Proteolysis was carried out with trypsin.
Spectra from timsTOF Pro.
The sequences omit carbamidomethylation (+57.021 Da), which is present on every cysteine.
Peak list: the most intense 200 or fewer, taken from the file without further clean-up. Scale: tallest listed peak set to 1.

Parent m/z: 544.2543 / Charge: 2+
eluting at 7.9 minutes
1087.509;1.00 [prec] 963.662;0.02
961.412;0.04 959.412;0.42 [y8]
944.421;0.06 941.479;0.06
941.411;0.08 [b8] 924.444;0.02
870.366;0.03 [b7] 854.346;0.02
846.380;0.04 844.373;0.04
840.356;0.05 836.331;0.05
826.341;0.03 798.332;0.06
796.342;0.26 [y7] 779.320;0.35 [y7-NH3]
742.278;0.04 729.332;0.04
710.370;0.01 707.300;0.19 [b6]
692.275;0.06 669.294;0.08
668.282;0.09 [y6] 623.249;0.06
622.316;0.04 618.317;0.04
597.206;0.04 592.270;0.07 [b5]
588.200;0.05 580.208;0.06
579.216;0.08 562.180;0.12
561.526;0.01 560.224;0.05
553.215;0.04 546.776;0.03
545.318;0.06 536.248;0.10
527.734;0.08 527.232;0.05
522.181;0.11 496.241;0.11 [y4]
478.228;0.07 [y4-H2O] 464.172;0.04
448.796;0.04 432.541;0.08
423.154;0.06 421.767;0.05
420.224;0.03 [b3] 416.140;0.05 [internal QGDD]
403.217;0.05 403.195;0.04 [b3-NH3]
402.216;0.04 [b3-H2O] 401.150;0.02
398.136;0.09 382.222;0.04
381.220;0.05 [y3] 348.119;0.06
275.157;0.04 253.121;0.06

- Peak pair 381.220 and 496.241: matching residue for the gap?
  With a residue mass of 115.027, aspartate (D) matches the gap of 115.021.

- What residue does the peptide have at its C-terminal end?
  Lysine, i.e. K.

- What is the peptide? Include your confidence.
  1. KYQGDDYAK, probability 99%

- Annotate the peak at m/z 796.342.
  That's y7 at m/z 796.342, in other words the last 7 residues (QGDDYAK), charge 1+.

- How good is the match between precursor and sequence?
  m/z (calc) = 544.2564; error = -3.8 ppm.

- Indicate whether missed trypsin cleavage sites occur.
  1, C-terminal to K1.